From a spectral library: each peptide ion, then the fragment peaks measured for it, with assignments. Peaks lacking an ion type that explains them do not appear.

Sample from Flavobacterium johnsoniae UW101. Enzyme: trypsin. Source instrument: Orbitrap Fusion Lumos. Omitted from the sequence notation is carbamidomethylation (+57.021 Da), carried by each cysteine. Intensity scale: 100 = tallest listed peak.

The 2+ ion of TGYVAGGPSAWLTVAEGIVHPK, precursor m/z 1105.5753
221.090 / 19.3 [int GY]
228.133 / 16.8 [int VAG]
235.118 / 25.2 [int HP]
244.164 / 53.8 [y2]
322.138 / 100.0 [b3]
381.223 / 47.3 [y3]
391.197 / 16.4 [int GYVA]
407.237 / 17.3 [int GIVH]
588.273 / 17.9 [b7-H2O]
650.396 / 38.1 [y6]
779.437 / 19.5 [y7]
850.474 / 50.9 [y8]
949.536 / 27.0 [y9]
1050.589 / 70.2 [y10]
1163.671 / 74.4 [y11]
1349.759 / 44.6 [y12]
1604.871 / 31.3 [y15]
1661.885 / 15.9 [y16]
1662.876 / 21.3 [y16 isotope]
1718.915 / 32.5 [y17]
1789.957 / 19.3 [y18]
How sure: 99%

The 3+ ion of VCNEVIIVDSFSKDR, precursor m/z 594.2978
175.118 / 22.4 [y1]
185.164 / 18.3 [int VI-CO]
199.179 / 11.6 [int II-CO]
213.159 / 13.4 [int VI]
216.097 / 9.0 [int NE-CO]
226.081 / 7.3 [int NE-H2O]
227.174 / 5.6 [int II]
232.110 / 10.8 [a2]
244.092 / 37.7 [int NE]
260.105 / 22.3 [b2]
275.079 / 19.7 [int CN]
343.159 / 42.7 [int NEV]
370.189 / 7.2 [y6++]
404.121 / 31.7 [int CNE]
427.701 / 5.5 [y7++]
456.243 / 9.4 [int NEVI]
477.236 / 9.5 [y8++]
486.163 / 7.8 [b4-NH3]
503.189 / 25.8 [b4]
505.271 / 18.8 [y4]
533.777 / 12.1 [y9++]
590.318 / 8.6 [y10++]
602.257 / 8.6 [b5]
652.338 / 13.3 [y5]
715.340 / 6.6 [b6]
739.369 / 60.4 [y6]
836.384 / 6.6 [y7-H2O]
837.373 / 6.7 [y7-NH3]
854.395 / 77.9 [y7]
953.463 / 100.0 [y8]
1066.546 / 84.4 [y9]
1179.628 / 56.2 [y10]
1278.696 / 14.8 [y11]
How sure: 99%